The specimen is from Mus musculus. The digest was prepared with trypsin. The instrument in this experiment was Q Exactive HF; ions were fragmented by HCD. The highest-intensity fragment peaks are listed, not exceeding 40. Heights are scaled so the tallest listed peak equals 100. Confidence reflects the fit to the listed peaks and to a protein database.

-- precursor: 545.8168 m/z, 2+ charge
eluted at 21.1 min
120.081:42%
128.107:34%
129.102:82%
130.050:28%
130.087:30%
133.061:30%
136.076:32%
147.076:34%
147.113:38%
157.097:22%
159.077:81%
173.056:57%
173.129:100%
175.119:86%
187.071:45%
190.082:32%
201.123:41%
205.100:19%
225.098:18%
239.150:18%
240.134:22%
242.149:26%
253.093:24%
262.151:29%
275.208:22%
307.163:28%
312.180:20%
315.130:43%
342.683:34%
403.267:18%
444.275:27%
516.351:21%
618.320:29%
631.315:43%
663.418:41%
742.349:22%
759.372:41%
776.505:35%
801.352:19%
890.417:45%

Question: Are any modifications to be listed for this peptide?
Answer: No reportable modification.

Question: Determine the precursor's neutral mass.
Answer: Take the m/z, subtract 1.00728, multiply what remains by 2, and you get 1089.619 Da.

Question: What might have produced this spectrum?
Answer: DAQLFIQKK
Estimated confidence: confident

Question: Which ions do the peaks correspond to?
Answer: imm F (120.081), y1-H2O (129.102), y1-NH3 (130.087), y1 (147.113), a2 (159.077), b2 (187.071), y2 (275.208), b3 (315.130), y3 (403.267), y7-NH3^2+ (444.275), y4 (516.351), y5 (663.418), y6 (776.505)